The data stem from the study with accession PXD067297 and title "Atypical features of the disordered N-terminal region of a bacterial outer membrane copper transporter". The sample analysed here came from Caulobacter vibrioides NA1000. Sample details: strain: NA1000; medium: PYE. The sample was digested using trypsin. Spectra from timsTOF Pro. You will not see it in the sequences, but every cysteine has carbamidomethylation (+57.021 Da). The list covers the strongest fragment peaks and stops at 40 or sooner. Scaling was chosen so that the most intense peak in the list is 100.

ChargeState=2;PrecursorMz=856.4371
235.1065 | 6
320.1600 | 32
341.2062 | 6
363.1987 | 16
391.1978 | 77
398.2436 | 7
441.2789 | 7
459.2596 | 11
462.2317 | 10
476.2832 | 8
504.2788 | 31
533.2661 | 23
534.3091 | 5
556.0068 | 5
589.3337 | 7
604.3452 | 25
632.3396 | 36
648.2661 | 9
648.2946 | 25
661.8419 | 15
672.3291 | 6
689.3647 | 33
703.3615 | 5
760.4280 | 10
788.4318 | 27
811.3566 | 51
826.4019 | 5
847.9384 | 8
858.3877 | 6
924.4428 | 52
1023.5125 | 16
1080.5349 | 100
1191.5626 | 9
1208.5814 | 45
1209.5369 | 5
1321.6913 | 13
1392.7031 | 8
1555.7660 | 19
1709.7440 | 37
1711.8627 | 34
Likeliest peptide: GVYALQGVLYDATGER
Estimated probability: 0.99
Modifications: none
Calculated mass: 1710.8577 Da
Precursor error: +1.1 ppm
Bond coverage: 11 of 15
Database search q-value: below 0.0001
Precursor neutral mass: 1710.860 Da
Order taken from the database: G1-V2, T13-R16
Ions assigned: 462.2317 -> y4, 533.2661 -> y5, 648.2946 -> y6, 811.3566 -> y7, 924.4428 -> y8, 1023.5125 -> y9, 1080.5349 -> y10, 1208.5814 -> y11, 1321.6913 -> y12, 1392.7031 -> y13, 1555.7660 -> y14, 320.1600 -> b3, 391.1978 -> b4, 504.2788 -> b5, 632.3396 -> b6, 689.3647 -> b7, 788.4318 -> b8, 1191.5626 -> y11-NH3, 672.3291 -> b7-NH3, 476.2832 -> a5, 604.3452 -> a6, 1711.8627 -> precursor, 235.1065 -> int. YA